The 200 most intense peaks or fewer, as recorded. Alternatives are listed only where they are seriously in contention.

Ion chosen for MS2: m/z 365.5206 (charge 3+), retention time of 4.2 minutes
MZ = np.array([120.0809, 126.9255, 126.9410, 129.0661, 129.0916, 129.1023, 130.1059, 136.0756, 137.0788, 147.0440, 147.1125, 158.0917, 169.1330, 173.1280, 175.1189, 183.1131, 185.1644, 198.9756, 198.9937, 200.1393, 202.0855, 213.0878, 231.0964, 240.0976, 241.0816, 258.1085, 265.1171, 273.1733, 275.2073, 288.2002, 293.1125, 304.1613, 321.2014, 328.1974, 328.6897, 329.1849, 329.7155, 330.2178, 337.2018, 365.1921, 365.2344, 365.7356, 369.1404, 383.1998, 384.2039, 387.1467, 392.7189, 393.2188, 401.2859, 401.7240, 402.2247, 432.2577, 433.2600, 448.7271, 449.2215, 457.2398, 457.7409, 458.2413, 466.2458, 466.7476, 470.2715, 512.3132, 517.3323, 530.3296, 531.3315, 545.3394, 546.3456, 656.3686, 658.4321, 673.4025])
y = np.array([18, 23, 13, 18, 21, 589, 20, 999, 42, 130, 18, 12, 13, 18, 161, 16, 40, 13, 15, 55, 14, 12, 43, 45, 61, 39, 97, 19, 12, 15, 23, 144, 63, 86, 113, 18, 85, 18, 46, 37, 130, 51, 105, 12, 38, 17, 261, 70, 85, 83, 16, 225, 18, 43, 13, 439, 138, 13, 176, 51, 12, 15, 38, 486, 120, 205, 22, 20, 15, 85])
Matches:
1. YEEQLKER (99%)
PTMs: none | Error: -0.4 ppm | Intensity explained: 59% | From protein: Splicing factor 3B subunit 2 (SF3B2, A0A2B4RMH8) | Species: Stylophora pistillata | Observed mass: 1093.540 Da
Fragment matches:
136.0756,imm(Y)
137.0788,imm(Y) iso1
158.0917,y1-NH3
175.1189,y1
240.0976,int(EQ-H2O)
258.1085,int(EQ)
265.1171,a2
273.1733,y4++
293.1125,b2
304.1613,y2
328.1974,y5-H2O++
328.6897,y5-NH3++
337.2018,y5++
392.7189,y6-H2O++
393.2188,y6-H2O++ iso1
401.7240,y6++
402.2247,y6++ iso1
432.2577,y3
433.2600,y3 iso1
457.2398,y7-H2O++
457.7409,y7-H2O++ iso1
458.2413,y7-H2O++ iso2
466.2458,y7++
466.7476,y7++ iso1
545.3394,y4
546.3456,y4 iso1
656.3686,y5-NH3
673.4025,y5

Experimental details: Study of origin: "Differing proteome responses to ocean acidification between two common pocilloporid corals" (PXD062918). Sample: Stylophora pistillata. Sample details: material: whole body tissue; treatment: seawater pCO2 ~940 ppm; time: 62 days; medium: seawater at 28 C; method: Q Exactive HF, label-free. Digested with trypsin. Method used for fragmentation: HCD.